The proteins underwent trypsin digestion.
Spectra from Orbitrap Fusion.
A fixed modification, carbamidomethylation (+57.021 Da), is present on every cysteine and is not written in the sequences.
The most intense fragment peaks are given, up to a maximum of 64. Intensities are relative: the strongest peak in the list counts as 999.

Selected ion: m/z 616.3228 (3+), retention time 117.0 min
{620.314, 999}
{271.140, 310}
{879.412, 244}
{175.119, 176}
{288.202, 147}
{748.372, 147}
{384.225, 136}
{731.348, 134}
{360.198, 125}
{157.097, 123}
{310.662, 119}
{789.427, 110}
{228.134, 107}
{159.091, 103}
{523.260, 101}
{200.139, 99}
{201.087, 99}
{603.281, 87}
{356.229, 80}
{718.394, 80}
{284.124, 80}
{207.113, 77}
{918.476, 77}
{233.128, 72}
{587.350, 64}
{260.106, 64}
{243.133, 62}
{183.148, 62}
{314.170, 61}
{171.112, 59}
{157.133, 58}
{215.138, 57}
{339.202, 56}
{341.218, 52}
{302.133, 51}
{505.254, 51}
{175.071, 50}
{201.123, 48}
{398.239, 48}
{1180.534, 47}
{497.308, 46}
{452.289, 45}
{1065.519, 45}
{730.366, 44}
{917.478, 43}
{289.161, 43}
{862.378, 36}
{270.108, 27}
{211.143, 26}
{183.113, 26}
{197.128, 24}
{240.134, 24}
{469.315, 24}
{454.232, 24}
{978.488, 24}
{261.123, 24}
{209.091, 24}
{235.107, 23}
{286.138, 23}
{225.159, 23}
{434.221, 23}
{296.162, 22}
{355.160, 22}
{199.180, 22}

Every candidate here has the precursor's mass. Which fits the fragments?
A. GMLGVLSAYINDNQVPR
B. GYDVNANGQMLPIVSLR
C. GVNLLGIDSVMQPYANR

Answer: C
Ion types: b and y; matched: 1 for A, 2 for B and 15 for C.

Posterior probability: 99%
Peak labels:
* 157.10 = b2+
* 171.11 = int LG
* 175.12 = y1+
* 200.14 = int NL-CO
* 207.11 = int YA-CO
* 228.13 = int NL
* 233.13 = int PY-CO
* 235.11 = int YA
* 260.11 = int MQ
* 261.12 = int PY
* 271.14 = b3+
* 284.12 = int DSV-H2O
* 286.14 = int GID
* 289.16 = y2+
* 302.13 = int DSV
* 310.66 = y5++
* 341.22 = int NLL
* 356.23 = a4+
* 360.20 = y3+
* 384.23 = b4+
* 398.24 = int NLLG
* 469.32 = a5+
* 497.31 = b5+
* 505.25 = y4-H2O+
* 523.26 = y4+
* 620.31 = y5+
* 731.35 = y6-NH3+
* 748.37 = y6+
* 879.41 = y7+
* 978.49 = y8+
* 1065.52 = y9+
* 1180.53 = y10+